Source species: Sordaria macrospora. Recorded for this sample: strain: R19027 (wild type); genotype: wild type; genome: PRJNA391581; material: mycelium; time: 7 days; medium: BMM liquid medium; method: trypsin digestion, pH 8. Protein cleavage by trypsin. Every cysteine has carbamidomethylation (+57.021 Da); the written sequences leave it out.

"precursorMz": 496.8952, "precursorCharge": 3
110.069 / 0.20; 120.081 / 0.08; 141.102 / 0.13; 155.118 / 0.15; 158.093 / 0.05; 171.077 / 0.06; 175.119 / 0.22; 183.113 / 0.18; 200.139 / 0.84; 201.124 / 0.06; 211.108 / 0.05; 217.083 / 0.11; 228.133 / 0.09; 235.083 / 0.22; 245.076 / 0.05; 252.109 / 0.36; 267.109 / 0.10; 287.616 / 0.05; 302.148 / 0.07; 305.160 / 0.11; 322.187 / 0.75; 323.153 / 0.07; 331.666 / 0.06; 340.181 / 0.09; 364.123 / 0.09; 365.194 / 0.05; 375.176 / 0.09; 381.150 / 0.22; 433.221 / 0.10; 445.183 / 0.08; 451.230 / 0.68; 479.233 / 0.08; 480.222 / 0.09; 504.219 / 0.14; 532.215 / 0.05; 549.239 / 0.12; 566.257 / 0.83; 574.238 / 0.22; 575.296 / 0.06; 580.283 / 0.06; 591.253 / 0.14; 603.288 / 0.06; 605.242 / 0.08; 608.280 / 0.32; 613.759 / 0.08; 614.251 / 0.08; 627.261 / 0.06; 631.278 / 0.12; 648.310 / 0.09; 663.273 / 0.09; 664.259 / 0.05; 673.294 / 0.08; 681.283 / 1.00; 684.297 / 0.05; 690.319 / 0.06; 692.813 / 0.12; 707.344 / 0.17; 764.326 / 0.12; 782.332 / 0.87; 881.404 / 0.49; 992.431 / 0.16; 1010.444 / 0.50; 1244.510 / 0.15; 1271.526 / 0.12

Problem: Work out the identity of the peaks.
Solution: 110.069 [immonium H], 120.081 [immonium F], 158.093 [y1-17], 175.119 [y1], 183.113 [internal VT-18], 200.139 [a2], 201.124 [internal VT], 211.108 [b2-17], 217.083 [internal TD], 228.133 [b2], 245.076 [internal DE], 252.109 [internal NH], 267.109 [internal HE], 305.160 [y2-17], 322.187 [y2], 365.194 [internal INH], 381.150 [internal NHE], 433.221 [y3-18], 451.230 [y3], 479.233 [b4], 480.222 [internal NHEV], 566.257 [y4], 580.283 [a5], 591.253 [b5-17], 608.280 [b5], 631.278 [y10^2], 663.273 [y5-18], 664.259 [y5-17], 681.283 [y5], 690.319 [b6-17], 707.344 [b6], 764.326 [y6-18], 782.332 [y6], 881.404 [y7], 992.431 [y8-18], 1010.444 [y8], 1244.510 [y10-17]

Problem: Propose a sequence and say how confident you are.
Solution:
* NINHEVTDDEFR [99%]

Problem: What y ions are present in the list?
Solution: y1, y2, y3, y4, y5, y6, y7, y8 and y10.

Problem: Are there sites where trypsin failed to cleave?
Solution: There are none.

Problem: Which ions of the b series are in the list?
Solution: b2, b4, b5 and b6.

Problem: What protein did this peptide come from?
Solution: Polyadenylate-binding protein (SMACR_03445, A0A8S8ZXM2), residues 248 to 259.